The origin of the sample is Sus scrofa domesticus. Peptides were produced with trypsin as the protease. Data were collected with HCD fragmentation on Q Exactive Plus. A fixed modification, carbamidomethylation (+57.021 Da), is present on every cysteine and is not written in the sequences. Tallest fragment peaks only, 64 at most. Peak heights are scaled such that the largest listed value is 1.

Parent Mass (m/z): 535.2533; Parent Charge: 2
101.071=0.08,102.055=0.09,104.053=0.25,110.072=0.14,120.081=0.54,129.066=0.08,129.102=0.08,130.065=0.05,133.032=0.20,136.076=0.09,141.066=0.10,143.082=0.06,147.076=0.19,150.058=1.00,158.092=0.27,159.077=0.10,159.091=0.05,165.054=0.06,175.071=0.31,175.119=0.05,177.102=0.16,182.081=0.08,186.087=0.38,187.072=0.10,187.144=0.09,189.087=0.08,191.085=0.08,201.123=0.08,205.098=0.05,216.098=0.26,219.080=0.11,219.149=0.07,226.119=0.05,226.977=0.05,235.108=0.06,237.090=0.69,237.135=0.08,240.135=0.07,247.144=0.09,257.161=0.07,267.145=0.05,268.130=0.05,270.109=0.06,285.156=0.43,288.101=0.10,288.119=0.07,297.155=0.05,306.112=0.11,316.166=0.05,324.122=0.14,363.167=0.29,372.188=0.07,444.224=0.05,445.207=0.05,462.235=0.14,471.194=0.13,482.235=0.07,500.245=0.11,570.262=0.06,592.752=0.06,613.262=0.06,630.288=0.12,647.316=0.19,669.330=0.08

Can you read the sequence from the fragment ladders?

The precursor at m/z 535.2533 with charge 2+ has a neutral mass of 1068.492 Da.

From a start of water plus a proton (19.018), the y ions read from the C-terminal end:
y1 150.058: +131.040 = M
y2 237.090: +87.032 = S
y3 324.122: +87.032 = S
y5 570.262: +246.140 = a mass that would fit F + V
Delta mass, final y ion to intact peptide (MH+): 499.24 = an unread stretch

Take a proton (1.007) as the start and read the b series from the N-terminus:
b2 186.087: +185.080 = a mass that would fit A + N, or G + Q
b3 285.156: +99.069 = V
b4 372.188: +87.032 = S
b5 500.245: +128.057 = Q
b6 647.316: +147.071 = F

b 647.316 plus y 324.122 differs from the neutral mass plus two protons by 99.07 = V

Partial sequence: {185.080}VSQFVSSM.

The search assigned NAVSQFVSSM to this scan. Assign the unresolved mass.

NA accounts for the 185.080 gap (calc. 185.080).
Total: 1068.491 Da calculated, 1068.492 Da from the precursor.

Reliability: high, 99%
Peak labels: y1 at 150.058 | y2 at 237.090 | y3 at 324.122 | y5 at 570.262 | b2 at 186.087 | b3 at 285.156 | b4 at 372.188 | b5 at 500.245 | b6 at 647.316 | y2-H2O at 219.080 | y3-H2O at 306.112 | b3-H2O at 267.145 | b3-NH3 at 268.130 | b5-H2O at 482.235 | b6-NH3 at 630.288 | a2 at 158.092 | a3 at 257.161 | internal SS-CO at 147.076 | internal SS at 175.071 | internal SQ at 216.098 | internal FV-CO at 219.149 | internal FV at 247.144 | internal SQF at 363.167 | internal VSQF at 462.235 | immonium Q at 101.071 | immonium M at 104.053 | immonium F at 120.081